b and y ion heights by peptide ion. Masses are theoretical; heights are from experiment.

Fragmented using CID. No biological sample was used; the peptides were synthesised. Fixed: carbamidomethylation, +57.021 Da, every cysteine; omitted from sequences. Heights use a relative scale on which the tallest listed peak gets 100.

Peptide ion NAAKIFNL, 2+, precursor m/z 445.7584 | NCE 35
132.10,3 y1;186.09,39 b2;246.14,14 y2;257.12,13 b3;380.21,14 b7 2+;385.22,4 b4;388.74,19 y7 2+;393.21,8 y3;
498.30,6 b5;506.30,8 y4;634.39,27 y5;645.37,18 b6;705.43,100 y6;759.41,17 b7;776.47,33 y7

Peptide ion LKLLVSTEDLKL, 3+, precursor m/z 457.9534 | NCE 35
242.19,20 b2;260.20,10 y2;284.22,20 b5 2+;359.70,40 y6 2+;373.28,30 y3;378.25,20 b7 2+;403.22,100 y7 2+;442.78,30 b8 2+;
468.35,30 b4;488.31,70 y4;500.29,30 b9 2+;556.83,10 b10 2+;565.84,20 y10 2+;567.42,80 b5;617.35,60 y5;620.88,90 b11 2+;
654.45,20 b6;718.40,20 y6;805.43,20 y7

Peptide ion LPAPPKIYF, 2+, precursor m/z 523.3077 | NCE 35
166.09,11 y1;211.14,17 b2;282.18,22 b3;329.15,10 y2;334.19,1 y5 2+;359.24,1 b7 2+;379.23,3 b4;382.72,23 y6 2+;
418.24,24 y7 2+;440.77,34 b8 2+;442.23,2 y3;466.77,100 y8 2+;476.29,2 b5;604.38,4 b6;667.38,19 y5;717.47,13 b7;
764.43,75 y6;835.47,52 y7;880.53,32 b8;932.52,6 y8

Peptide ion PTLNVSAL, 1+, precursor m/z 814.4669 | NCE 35
290.17,1 y3;312.19,5 b3;389.24,1 y4;426.23,42 b4;503.28,6 y5;525.30,100 b5;612.34,36 b6;616.37,6 y6;
683.37,71 b7

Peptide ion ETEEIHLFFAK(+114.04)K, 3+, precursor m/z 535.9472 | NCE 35
195.13,1 y2 2+;231.10,4 b2;304.18,22 y4 2+;370.17,6 b6 2+;377.72,6 y5 2+;389.25,10 y2;434.26,3 y6 2+;460.29,33 y3;
489.18,2 b4;500.24,1 b8 2+;502.79,71 y7 2+;559.33,100 y8 2+;607.36,63 y4;609.30,3 b10 2+;623.85,78 y9 2+;688.37,27 y10 2+;
730.36,1 b11 2+;739.33,4 b6;754.42,4 y5;867.51,1 y6

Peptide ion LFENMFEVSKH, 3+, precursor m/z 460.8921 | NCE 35
156.08,3 y1;261.16,15 b2;371.20,3 y3;373.70,1 y6 2+;390.20,1 b3;470.27,2 y4;496.24,6 y8 2+;560.76,100 y9 2+;
599.31,4 y5;634.29,88 y10 2+;635.29,14 b5;746.38,2 y6

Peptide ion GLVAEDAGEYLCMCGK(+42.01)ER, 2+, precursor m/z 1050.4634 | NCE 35
304.16,1 y2;341.22,1 b4;470.26,2 b5;474.27,5 y3;531.29,18 y4;585.29,4 b6;629.77,1 y9 2+;656.33,9 b7;
691.32,37 y5;713.35,5 b8;722.80,1 y11 2+;815.84,2 y13 2+;822.36,35 y6;842.39,17 b9;880.36,6 y14 2+;898.89,1 b16 2+;
915.88,13 y15 2+;963.41,1 b17 2+;965.41,9 y16 2+;982.39,100 y7;1005.45,28 b10;1021.95,5 y17 2+;1095.47,56 y8;1118.54,33 b11;
1258.54,57 y9;1278.57,17 b12;1387.58,14 y10;1409.61,15 b13;1444.60,46 y11;1515.64,18 y12;1569.64,15 b14;1626.66,6 b15;
1630.67,13 y13;1759.71,4 y14;1796.77,7 b16;1830.75,2 y15;1925.81,5 b17

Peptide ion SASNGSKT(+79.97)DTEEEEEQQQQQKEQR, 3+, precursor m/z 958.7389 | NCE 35
303.18,33 y2;316.65,2 b7 2+;344.69,2 y5 2+;407.16,5 b8 2+;417.17,4 b5;432.22,27 y3;472.75,5 y7 2+;504.20,13 b6;
515.20,4 b10 2+;536.78,10 y8 2+;560.32,20 y4;600.81,11 y9 2+;632.30,18 b7;665.33,29 y10 2+;688.37,30 y5;708.76,7 b13 2+;
729.85,35 y11 2+;773.28,5 b14 2+;794.37,48 y12 2+;813.31,17 b8;816.43,44 y6;837.80,2 b15 2+;858.89,74 y13 2+;901.83,24 b16 2+;
923.41,43 y14 2+;928.34,35 b9;944.49,37 y7;965.86,15 b17 2+;973.94,77 y15 2+;1029.39,2 b10;1031.45,100 y16 2+;1121.96,7 y17 2+;
1157.95,1 b20 2+;1158.43,10 b11;1186.01,6 y18 2+;1200.61,27 y9;1222.00,2 b21 2+;1229.52,19 y19 2+;1258.03,8 y20 2+;1286.52,19 b22 2+;
1287.47,7 b12;1329.65,6 y10;1350.55,6 b23 2+;1358.57,8 y22 2+;1416.52,5 b13;1458.69,2 y11;1545.56,7 b14;1587.74,2 y12;
1674.60,5 b15;1802.66,5 b16

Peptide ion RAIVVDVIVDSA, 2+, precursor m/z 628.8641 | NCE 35
292.11,7 y3;327.70,3 b6 2+;341.23,3 b3;377.23,8 b7 2+;391.18,9 y4;433.78,21 b8 2+;440.30,8 b4;483.31,17 b9 2+;
504.27,17 y5;539.37,14 b5;540.82,22 b10 2+;584.34,100 b11 2+;603.33,8 y6;654.39,4 b6;718.36,4 y7;753.46,37 b7;
817.43,4 y8;866.55,50 b8;916.50,2 y9;965.61,37 b9;1080.64,11 b10;1100.62,1 y11

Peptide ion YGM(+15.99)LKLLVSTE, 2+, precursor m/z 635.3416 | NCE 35
249.11,11 y2;336.14,21 y3;368.13,4 b3;435.21,12 y4;467.78,3 b8 2+;481.21,7 b4;511.29,3 b9 2+;525.30,11 y9 2+;
548.29,10 y5;553.81,4 y10 2+;561.82,13 b10 2+;609.31,9 b5;661.38,6 y6;722.39,9 b6;789.47,8 y7;835.47,36 b7;
902.56,8 y8;934.54,100 b8;1021.58,21 b9;1049.59,1 y9;1122.62,6 b10

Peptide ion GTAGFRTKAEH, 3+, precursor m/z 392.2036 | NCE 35
156.08,3 y1;159.08,7 b2;285.12,1 y2;356.16,2 y3;371.20,11 y6 2+;444.74,6 y7 2+;473.25,25 y8 2+;508.77,100 y9 2+